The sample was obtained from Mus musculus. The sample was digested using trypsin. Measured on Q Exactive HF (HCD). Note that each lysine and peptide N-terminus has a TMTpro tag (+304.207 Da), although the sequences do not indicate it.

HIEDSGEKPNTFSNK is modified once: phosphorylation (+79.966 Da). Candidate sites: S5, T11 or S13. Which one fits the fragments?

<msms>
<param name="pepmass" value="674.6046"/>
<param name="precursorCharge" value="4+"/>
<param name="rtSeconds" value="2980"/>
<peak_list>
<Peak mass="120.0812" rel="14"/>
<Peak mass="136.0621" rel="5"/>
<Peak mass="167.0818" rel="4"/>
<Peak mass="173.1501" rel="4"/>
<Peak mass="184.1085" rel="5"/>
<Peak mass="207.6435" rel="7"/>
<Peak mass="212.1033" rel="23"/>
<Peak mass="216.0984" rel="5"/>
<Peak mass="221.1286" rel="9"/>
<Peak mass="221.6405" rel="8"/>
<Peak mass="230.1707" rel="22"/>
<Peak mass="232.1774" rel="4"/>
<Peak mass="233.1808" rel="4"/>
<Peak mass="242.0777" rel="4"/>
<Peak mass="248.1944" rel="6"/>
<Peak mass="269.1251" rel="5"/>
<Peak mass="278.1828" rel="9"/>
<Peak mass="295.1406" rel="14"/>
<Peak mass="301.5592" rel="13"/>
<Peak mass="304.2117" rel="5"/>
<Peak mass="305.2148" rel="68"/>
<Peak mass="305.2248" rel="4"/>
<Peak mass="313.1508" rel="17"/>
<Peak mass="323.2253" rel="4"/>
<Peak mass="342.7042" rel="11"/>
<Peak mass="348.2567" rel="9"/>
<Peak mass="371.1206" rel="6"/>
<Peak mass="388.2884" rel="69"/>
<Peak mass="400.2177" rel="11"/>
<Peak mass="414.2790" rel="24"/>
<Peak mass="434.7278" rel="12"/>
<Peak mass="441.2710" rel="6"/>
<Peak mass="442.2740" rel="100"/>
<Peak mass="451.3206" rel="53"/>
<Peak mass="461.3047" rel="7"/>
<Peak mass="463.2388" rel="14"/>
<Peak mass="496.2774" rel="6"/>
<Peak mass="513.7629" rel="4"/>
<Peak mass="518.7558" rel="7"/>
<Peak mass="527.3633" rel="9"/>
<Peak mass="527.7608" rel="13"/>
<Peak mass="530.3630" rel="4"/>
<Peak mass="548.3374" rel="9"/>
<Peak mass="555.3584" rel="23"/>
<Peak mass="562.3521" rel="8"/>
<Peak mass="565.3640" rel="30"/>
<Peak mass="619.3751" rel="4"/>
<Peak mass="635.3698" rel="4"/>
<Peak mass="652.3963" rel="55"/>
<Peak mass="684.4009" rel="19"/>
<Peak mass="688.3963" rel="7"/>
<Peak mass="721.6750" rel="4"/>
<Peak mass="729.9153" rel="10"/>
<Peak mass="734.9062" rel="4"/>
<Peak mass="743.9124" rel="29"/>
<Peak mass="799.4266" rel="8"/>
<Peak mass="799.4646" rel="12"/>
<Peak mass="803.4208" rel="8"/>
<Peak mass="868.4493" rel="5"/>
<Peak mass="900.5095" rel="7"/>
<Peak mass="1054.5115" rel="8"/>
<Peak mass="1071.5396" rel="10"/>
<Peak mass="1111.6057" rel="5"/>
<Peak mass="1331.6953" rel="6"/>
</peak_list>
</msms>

The observation of y5 at 900.5095 and y7 at 1111.6057 is consistent with S5 and inconsistent with T11. Judged by y3 at 652.3963, y4 at 799.4646 and y5 at 900.5095, the fit is to S5 and not to S13. Position of the modification: S5. Written out: HIEDS(+79.97)GEKPNTFSNK.

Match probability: 99%
Interpreted peaks: [(120.0812, "imm F"), (184.1085, "int PN-CO"), (212.1033, "int PN"), (216.0984, "int NT"), (221.6405, "b1++"), (278.1828, "b2++"), (295.1406, "int PNT-H2O"), (305.2148, "tag ion"), (313.1508, "int PNT"), (342.7042, "b3++"), (400.2177, "b4++"), (414.2790, "a1"), (434.7278, "b5-H3PO4++"), (442.2740, "b1"), (451.3206, "y1"), (463.2388, "b6-H3PO4++"), (527.3633, "a2"), (527.7608, "b7-H3PO4++"), (530.3630, "int KP"), (548.3374, "y2-NH3"), (555.3584, "b2"), (562.3521, "int EK"), (565.3640, "y2"), (619.3751, "int GEK"), (635.3698, "y3-NH3"), (652.3963, "y3"), (684.4009, "b3"), (743.9124, "b8-H3PO4++"), (799.4266, "b4"), (799.4646, "y4"), (868.4493, "b5-H3PO4"), (900.5095, "y5"), (1054.5115, "b7-H3PO4"), (1111.6057, "y7")]